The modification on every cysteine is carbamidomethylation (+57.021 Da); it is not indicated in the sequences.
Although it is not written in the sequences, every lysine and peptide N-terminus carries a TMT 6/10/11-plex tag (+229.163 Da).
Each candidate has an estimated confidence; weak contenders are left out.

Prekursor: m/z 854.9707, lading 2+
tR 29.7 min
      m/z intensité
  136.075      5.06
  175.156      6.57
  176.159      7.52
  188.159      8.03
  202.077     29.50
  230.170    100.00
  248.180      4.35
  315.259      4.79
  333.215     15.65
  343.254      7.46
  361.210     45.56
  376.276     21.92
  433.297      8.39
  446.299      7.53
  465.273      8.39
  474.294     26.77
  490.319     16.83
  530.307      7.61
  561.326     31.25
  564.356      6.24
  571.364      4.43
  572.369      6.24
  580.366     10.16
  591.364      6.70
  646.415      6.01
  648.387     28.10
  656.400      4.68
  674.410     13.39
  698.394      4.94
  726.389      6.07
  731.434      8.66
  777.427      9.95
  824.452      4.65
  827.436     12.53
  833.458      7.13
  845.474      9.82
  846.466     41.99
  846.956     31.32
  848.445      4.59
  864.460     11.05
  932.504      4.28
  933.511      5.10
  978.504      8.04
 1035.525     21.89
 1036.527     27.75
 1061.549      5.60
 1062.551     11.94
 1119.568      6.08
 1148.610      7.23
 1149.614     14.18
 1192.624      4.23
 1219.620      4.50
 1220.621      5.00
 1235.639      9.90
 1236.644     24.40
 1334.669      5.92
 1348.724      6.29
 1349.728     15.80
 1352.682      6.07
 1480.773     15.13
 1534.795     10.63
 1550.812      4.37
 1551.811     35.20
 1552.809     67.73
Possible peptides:
1. MLSLGNSEGTGGK, probability 0.99
Formula: C66[13C]8H127N17[15N]2O24S | Monoisotopic mass: 1707.9231 Da | Explained intensity: 51% | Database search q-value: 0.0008 | Observed mass: 1707.927 Da | Order taken from the database: none
Fragment annotation:
230.170	whole tag
361.210	b1
561.326	b3
648.387	y5
1036.527	y9 isotope
474.294	b2
376.276	y1
1035.525	y9
490.319	y3
333.215	a1
674.410	b4
864.460	y7
777.427	y6
1235.639	y11
845.474	b6
731.434	b5
433.297	y2
978.504	y8
446.299	a2
1148.610	y10
591.364	y4
1348.724	y12
646.415	a4
1061.549	b8
1220.621	b10 isotope
656.400	b4-H2O
1219.620	b10
932.504	b7

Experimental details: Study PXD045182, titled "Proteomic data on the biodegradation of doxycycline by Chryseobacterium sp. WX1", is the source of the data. The biological material was derived from Chryseobacterium sp. P567. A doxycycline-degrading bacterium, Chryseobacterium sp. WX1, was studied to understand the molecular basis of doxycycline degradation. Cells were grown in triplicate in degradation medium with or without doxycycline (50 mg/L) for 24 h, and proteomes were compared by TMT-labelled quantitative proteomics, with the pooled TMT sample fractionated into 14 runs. Conditions of this sample: strain: WX1; material: cells; time: 24 h; medium: doxycycline degradation medium. The proteins had been digested by trypsin. These are HCD spectra acquired on Orbitrap Exploris 480.